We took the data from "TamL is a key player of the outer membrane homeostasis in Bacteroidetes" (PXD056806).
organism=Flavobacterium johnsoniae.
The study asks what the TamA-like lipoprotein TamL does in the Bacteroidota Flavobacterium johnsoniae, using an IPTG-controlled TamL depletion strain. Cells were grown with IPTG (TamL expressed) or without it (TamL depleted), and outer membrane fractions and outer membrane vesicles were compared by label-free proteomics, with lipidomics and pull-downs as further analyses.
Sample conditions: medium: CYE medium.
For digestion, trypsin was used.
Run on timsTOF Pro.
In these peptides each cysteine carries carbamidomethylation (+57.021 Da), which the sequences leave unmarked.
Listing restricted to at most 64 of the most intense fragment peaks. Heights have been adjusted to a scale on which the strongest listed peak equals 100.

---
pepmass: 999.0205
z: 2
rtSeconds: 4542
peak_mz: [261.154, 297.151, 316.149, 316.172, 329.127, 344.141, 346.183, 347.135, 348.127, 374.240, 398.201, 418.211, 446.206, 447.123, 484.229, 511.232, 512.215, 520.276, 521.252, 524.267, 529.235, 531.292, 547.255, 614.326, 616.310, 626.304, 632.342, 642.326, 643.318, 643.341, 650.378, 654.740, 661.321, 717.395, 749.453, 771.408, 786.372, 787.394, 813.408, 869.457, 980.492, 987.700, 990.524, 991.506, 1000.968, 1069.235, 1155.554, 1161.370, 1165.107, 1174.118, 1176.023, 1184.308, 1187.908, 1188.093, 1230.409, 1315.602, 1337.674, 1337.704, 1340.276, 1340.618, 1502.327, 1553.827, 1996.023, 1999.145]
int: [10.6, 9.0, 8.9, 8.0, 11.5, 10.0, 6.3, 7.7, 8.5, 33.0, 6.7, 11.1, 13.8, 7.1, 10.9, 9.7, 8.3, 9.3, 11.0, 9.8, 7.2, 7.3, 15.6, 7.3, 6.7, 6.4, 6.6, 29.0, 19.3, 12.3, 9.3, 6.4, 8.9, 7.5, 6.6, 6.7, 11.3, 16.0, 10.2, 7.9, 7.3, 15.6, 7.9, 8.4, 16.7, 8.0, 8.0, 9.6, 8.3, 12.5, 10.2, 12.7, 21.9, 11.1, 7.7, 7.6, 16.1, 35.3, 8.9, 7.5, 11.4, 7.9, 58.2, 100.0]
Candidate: MTNVTIGSTLDDVYILNK
Posterior probability: 0.90
Calculated mass: 1996.0187 Da | Mass error: +3.9 ppm | Cleavages seen: 8 of 17 | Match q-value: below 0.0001 | From protein: Membrane fusion protein, multidrug efflux system (SAMN05444388_104348, A0A1M5MXI1) | Species: Flavobacterium johnsoniae | Residues whose order the peaks leave open: M1-N3, G7-D12, Y14-I15, N17-K18
Peak identities: 261.154 -> y2, 329.127 -> b3-18, 344.141 -> LDD internal, 347.135 -> b3, 374.240 -> y3, 418.211 -> a4, 446.206 -> b4, 529.235 -> b5-18, 547.255 -> b5, 642.326 -> b6-18, 643.318 -> b6-17, 650.378 -> y5, 749.453 -> y6, 786.372 -> b8-18, 1337.704 -> y12